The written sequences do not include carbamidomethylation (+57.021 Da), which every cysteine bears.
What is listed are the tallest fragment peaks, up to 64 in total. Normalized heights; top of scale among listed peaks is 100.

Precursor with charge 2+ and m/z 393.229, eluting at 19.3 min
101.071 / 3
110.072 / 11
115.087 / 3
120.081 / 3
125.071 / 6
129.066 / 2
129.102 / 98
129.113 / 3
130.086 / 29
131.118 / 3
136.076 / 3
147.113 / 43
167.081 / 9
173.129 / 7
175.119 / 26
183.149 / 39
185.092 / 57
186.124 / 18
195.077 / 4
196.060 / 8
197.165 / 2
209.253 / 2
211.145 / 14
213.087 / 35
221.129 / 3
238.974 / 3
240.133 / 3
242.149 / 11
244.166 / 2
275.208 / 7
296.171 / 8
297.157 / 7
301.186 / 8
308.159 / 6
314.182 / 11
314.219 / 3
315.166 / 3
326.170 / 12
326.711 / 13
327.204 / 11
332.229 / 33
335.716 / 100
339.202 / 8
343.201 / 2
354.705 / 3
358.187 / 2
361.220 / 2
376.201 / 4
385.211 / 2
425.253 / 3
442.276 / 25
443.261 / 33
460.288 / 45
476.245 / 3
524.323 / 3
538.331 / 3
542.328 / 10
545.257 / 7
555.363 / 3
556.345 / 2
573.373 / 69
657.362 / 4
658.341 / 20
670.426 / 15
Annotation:
147.113 y1
275.208 y2
332.229 y3
460.288 y4
573.373 y5
670.426 y6
335.716 y6^2
213.087 b2
326.170 b3
129.102 y1-18
130.086 y1-17
314.219 y3-18
442.276 y4-18
443.261 y4-17
556.345 y5-17
327.204 y6-17^2
195.077 b2-18
308.159 b3-18
185.092 a2
183.149 int PL-28
186.124 int GK
211.145 int PL
242.149 int LQ
314.182 int QGK
339.202 int PLQ
524.323 int PLQGK
101.071 imm(Q)
Proposed sequence: DPLQGKK
Confidence: firm
Also possible: none close
Molecular formula: C34H60N10O11 | Calculated mass: 784.4443 Da | Bond coverage: 6 of 6 | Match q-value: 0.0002 | Organism: Homo sapiens | Order not fixed by the main ion series: none

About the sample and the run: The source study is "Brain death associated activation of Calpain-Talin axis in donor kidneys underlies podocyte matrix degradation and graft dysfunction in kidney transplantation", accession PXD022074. The sample derives from Homo sapiens. Conditions of this sample: run type: fraction series; material: kidney cortex biopsy, pooled; fraction: gel slice 17. Enzyme: trypsin. Source instrument: Q Exactive HF.